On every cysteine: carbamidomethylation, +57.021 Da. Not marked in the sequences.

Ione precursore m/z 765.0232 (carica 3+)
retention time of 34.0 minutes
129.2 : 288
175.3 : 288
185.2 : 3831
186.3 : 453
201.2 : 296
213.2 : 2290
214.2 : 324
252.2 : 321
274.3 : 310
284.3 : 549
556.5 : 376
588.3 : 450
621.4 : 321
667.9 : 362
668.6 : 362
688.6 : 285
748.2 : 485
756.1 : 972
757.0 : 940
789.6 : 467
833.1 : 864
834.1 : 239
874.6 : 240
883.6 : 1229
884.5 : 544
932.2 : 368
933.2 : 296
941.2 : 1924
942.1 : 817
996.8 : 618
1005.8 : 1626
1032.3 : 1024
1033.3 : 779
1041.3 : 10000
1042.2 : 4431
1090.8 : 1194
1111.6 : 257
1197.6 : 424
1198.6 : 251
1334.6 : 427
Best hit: IVAEDTSSGVHNTCNTGFEVR (99%)
Elemental formula: C94H149N29O36S
Share of listed intensity explained: 66%
Bond coverage: 11 of 20
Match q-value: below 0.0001
Measured neutral mass: 2292.048 Da
Fragment ions:
1041.3: y19++
185.2: a2+
213.2: b2+
941.2: y17++
1005.8: y18++
883.6: y16++
1090.8: y20++
1032.3: y19-H2O++ or y19-NH3++
833.1: y15++
284.3: b3+
789.6: y14++
1334.6: y11+
1197.6: y10+
667.9: y11++
274.3: y2+
175.3: y1+
1198.6: y10+ iso1
874.6: y16-H2O++

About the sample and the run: Organism: Arabidopsis thaliana. Affinity purification-mass spectrometry was used to identify proteins interacting with the Arabidopsis histone H3K4 methyltransferase SDG2 and the COMPASS-like subunit S2Lb. Immunoprecipitates from myc-SDG2 and S2Lb-GFP expressing seedlings were compared with wild-type seedling controls across biological replicates. Conditions of this sample: material: seedlings; time: 10 days old. Protease: trypsin. Mass spectrometer used: Orbitrap Fusion. Fragments were measured at unit resolution, so match them within 0.5 m/z.